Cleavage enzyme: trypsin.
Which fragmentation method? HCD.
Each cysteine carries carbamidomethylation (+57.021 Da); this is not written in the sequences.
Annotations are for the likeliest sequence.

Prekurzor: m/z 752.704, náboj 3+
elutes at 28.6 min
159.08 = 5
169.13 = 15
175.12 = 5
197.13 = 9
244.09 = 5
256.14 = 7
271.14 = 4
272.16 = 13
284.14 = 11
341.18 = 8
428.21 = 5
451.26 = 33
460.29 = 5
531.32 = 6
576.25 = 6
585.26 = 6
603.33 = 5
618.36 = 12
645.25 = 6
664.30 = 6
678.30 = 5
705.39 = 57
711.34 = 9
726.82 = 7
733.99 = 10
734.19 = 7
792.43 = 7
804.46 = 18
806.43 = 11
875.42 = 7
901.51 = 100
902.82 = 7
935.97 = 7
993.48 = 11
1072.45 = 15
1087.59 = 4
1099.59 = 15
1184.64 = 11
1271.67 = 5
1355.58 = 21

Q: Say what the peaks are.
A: y1 at 175.12 | y4 at 460.29 | y5 at 531.32 | y6 at 618.36 | y7 at 705.39 | y8 at 804.46 | y9 at 901.51 | y9²⁺ at 451.26 | y10 at 1087.59 | y11 at 1184.64 | y12 at 1271.67 | y15²⁺ at 806.43 | y18²⁺ at 935.97 | y19²⁺ at 993.48 | b3 at 271.14 | b7 at 645.25 | b11 at 1072.45 | b12²⁺ at 585.26 | b13 at 1355.58 | b13²⁺ at 678.30 | b14²⁺ at 726.82 | b12-H2O²⁺ at 576.25 | internal-SA at 159.08 | internal-PV-CO at 169.13 | internal-PV at 197.13 | internal-QD at 244.09 | internal-PW-CO at 256.14 | internal-SAL at 272.16 | internal-PW at 284.14 | internal-PDK at 341.18 | internal-PDKS at 428.21 | internal-PDKSPW at 711.34

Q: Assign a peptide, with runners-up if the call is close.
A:
1. AAQDGSDPDKSPWPVSSALTAR (high)

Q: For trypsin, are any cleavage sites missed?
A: Cleavage did not occur after K10; the total is 1.